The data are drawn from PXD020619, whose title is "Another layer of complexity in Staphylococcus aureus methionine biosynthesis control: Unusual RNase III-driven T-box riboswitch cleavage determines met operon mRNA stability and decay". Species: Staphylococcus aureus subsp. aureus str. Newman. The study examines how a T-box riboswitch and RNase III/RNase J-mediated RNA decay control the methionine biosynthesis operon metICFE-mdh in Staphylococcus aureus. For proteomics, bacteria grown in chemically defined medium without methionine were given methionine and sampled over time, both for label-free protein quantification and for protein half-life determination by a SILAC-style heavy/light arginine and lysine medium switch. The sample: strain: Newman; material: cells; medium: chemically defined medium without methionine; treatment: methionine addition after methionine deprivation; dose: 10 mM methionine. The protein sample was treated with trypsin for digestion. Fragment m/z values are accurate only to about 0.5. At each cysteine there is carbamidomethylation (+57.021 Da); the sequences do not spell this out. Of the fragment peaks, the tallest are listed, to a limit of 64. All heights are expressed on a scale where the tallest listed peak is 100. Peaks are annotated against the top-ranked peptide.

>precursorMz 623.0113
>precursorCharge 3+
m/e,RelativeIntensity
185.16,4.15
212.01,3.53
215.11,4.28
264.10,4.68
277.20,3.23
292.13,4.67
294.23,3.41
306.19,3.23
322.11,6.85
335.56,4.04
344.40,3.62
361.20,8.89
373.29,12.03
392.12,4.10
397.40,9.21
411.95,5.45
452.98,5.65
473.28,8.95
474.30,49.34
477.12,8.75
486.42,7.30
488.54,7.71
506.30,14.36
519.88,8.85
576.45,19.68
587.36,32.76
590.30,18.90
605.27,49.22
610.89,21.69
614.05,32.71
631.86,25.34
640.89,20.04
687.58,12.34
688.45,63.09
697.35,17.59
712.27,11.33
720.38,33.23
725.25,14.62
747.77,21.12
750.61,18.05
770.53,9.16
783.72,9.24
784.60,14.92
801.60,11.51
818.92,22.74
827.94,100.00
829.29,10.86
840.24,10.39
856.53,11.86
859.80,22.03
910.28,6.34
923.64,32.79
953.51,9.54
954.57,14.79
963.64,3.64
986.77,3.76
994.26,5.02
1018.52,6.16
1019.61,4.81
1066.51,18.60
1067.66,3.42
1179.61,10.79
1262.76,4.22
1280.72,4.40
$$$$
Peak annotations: 373.29 -> y3, 474.30 -> y4, 587.36 -> y5, 294.23 -> y5^2, 688.45 -> y6, 801.60 -> y7, 506.30 -> y9^2, 770.53 -> y13^2, 827.94 -> y14^2, 856.53 -> b7, 953.51 -> b8, 477.12 -> b8^2, 1066.51 -> b9, 1179.61 -> b10, 1280.72 -> b11, 640.89 -> b11^2, 697.35 -> b12^2, 747.77 -> b13^2, 818.92 -> y14-18^2, 1262.76 -> b11-18, 590.30 -> b10^2 or y15^3, 631.86 -> b11-18^2 or y11^2, 1067.66 -> b9+i
Candidates, best first:
1) VIDDYHIPIITITSTR[Label:13C(6)15N(4)] (high)
Modifications: a heavy SILAC label on R16
Calculated mass: 1866.0126 Da
Bond coverage: 9 of 15
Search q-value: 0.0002
Protein: Phosphosugar-binding transcriptional regulator RpiR family protein (NWMN_2217, A0A0H3KA41)
Protein positions: 198-213
Observed mass: 1866.012 Da
Order not shown by the fragments: V1-I2, D4-I7, S14-R16